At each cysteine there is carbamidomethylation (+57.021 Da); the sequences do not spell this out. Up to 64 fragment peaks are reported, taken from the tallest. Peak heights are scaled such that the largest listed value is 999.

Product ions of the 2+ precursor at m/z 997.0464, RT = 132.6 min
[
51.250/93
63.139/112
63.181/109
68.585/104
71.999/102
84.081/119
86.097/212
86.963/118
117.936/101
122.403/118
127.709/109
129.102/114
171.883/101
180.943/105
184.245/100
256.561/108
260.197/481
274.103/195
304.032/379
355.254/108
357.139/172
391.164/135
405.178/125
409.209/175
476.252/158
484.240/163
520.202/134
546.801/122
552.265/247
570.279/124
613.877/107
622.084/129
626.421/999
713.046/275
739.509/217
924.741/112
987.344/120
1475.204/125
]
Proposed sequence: SGETYSAASVLSTIPLGVLK
Probability: 60%
Competing matches: something unlisted (prob. 40%)
Measured neutral mass: 1992.078 Da
Fragment annotation:
* 84.081 = K-NH3 immonium
* 86.097 = L/I immonium
* 129.102 = y1-H2O+
* 260.197 = y2+
* 274.103 = b3+
* 357.139 = b4-H2O+
* 520.202 = b5-H2O+
* 626.421 = y6+
* 739.509 = y7+

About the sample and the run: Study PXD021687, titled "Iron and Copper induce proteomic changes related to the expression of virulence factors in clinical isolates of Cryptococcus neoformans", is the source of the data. Sampled organism(s): Cryptococcus neoformans VNI. Cells were broken by bead beating in lysis buffer and the cytoplasmic extract was cleaned on a concentrator gel. Proteins were reduced, alkylated and digested in-gel with trypsin. Label-free nanoLC-MS/MS was run on an EASY-nLC1000 with a Q Exactive HF. Sample details: strain: clinical isolate 2807 (VNI); material: cytoplasmic protein extract of yeast cells; medium: minimal medium. The digestion used trypsin. Acquired on Q Exactive HF.